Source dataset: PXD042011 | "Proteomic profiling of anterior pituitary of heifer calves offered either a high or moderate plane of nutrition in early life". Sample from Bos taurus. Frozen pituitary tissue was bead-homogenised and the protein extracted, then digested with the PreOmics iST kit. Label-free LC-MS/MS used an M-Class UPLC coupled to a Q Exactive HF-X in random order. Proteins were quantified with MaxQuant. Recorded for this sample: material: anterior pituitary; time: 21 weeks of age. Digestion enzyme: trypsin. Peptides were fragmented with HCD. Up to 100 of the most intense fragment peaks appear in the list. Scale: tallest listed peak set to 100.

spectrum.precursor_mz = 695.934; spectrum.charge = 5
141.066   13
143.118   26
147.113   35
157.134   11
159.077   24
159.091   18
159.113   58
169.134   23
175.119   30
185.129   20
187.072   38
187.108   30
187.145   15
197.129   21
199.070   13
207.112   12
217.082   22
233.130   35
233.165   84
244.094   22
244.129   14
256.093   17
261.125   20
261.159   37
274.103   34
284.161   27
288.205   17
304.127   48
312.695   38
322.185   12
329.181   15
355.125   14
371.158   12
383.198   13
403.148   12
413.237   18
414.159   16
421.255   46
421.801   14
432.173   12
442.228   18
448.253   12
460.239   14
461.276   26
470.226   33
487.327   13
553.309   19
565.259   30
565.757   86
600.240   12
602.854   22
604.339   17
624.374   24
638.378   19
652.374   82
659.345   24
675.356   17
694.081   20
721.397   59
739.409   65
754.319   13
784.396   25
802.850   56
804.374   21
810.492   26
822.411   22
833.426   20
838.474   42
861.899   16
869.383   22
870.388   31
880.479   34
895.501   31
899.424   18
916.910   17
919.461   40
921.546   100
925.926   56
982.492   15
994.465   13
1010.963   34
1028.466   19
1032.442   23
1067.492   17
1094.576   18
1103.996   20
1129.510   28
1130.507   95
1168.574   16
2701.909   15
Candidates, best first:
- GIREPVSVGSASEGEGLGADGQEHKEDTFDVFR: 0.99
Theoretical neutral mass: 3474.6288 Da
Share of listed intensity explained: 30%
Bond coverage: 15 of 32
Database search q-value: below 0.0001
Source protein: SURP and G-patch domain containing 2 (SUGP2, A0AAA9T8H1)
Position in protein: 1072-1104
Organism: Bos taurus
Observed mass: 3474.634 Da
Peaks accounted for:
175.119: y1
322.185: y2
421.255: y3
784.396: y6
899.424: y7
1028.466: y8
804.374: y13^2+
925.926: y16^2+
1010.963: y18^2+
1103.996: y20^2+
553.309: b5
652.374: b6
739.409: b7
838.474: b8
895.501: b9
448.253: b9^2+
916.910: y16-H2O^2+
721.397: b7-H2O
143.118: a2
244.094: int GEG
244.129: int SVG
256.093: int SEG-H2O
274.103: int SEG
284.161: int PVS
403.148: int SEGE